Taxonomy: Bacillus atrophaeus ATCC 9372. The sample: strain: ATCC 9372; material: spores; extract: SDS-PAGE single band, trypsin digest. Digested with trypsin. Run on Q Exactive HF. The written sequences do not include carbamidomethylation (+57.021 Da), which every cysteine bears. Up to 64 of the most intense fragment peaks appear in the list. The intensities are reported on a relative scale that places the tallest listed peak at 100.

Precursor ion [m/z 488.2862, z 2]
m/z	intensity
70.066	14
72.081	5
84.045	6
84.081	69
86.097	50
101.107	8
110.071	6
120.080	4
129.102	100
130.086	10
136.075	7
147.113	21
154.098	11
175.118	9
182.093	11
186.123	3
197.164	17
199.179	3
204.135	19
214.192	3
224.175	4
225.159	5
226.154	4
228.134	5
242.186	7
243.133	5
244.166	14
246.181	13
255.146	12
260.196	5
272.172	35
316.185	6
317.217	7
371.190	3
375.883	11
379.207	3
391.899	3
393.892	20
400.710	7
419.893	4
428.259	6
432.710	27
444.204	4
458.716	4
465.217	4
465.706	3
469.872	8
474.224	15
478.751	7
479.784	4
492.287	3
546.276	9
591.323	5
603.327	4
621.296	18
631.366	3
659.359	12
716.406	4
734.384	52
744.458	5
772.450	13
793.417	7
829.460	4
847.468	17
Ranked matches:
- KILGYEPR (prob. 0.99)
PTMs: none
Formula: C45H74N12O12
Theoretical neutral mass: 974.5549 Da
Precursor mass error: +3.0 ppm
Protein: NAD-dependent epimerase/dehydratase (BATR1942_02400, A0ABN3Z690)
Protein positions: 289-296
Observed mass: 974.558 Da
Peak assignments: 70.07 P immonium, 84.05 E-H2O immonium, 84.08 K-NH3 immonium, 86.10 L/I immonium, 101.11 a1, 136.08 Y immonium, 175.12 y1, 214.19 a2, 224.18 b2-H2O, 225.16 b2-NH3, 242.19 b2, 255.15 y2-NH3, 272.17 y2, 621.30 y5, 734.38 y6, 829.46 y7-H2O, 847.47 y7